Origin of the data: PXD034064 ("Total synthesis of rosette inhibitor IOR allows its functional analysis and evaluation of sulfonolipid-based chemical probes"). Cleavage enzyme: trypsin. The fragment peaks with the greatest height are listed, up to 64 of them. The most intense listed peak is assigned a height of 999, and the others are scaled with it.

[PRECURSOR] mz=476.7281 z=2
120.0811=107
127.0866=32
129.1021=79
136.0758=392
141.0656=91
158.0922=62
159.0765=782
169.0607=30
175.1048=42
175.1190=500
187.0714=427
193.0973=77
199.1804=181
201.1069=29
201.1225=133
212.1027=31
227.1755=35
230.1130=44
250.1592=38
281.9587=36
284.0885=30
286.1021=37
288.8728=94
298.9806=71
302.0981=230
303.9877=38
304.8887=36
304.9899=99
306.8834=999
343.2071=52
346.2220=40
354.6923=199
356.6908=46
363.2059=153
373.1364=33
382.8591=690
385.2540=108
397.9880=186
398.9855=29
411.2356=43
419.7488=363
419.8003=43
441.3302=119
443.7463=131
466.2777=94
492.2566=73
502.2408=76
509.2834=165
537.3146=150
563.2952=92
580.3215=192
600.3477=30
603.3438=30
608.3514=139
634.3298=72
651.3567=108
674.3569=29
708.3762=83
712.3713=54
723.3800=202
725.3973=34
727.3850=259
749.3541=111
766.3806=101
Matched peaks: 175.1190 [y1+ +R]; 346.2220 [y2+ +K[Carbamyl]]; 509.2834 [y3+ +Y]; 580.3215 [y4+ +A]; 651.3567 [y5+ +A]; 766.3806 [y6+ +D]; 187.0714 [b2+ +DA]; 302.0981 [b3+ +D]; 373.1364 [b4+ +A]; 158.0922 [y1-NH3+]; 492.2566 [y3-NH3+]; 563.2952 [y4-NH3+]; 634.3298 [y5-NH3+]; 749.3541 [y6-NH3+]; 169.0607 [b2-H2O+]; 284.0885 [b3-H2O+]; 159.0765 [a2+]; 136.0758 [imm(Y)]
Candidate peptides:
- DADAAYK[Carbamyl]R	0.90
Modifications: carbamylation on K7 | Error: +0.7 ppm | Share of listed intensity explained: 38% | Bonds covered: 6 of 7 | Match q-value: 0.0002 | Neutral mass: 951.442 Da